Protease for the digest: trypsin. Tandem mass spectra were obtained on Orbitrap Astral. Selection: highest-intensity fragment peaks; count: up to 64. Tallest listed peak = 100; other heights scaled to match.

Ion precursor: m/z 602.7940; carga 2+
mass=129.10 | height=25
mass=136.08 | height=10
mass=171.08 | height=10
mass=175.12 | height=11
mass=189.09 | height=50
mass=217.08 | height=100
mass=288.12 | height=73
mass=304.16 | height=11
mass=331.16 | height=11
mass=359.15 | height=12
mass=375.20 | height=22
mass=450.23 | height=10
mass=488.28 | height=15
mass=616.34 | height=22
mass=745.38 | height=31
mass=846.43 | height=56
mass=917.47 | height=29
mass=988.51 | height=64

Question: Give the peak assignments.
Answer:
y1: 175.12
y2: 304.16
y3: 375.20
y4: 488.28
y5: 616.34
y6: 745.38
y7: 846.43
y8: 917.47
y9: 988.51
b2: 217.08
b3: 288.12
b4: 359.15
y8-18^2: 450.23
a2: 189.09
a4: 331.16

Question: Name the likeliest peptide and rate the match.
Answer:
- SEAATEQLAER (99%)

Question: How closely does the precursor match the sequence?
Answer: theoretical_mz=602.7938; error=+0.3 ppm.

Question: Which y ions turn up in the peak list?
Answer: y1, y2, y3, y4, y5, y6, y7, y8 and y9.

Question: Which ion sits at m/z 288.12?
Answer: The peak at m/z 288.12 is the ion b3, which here means the first 3 residues (SEA), charge 1+.

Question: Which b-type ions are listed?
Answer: b2, b3 and b4.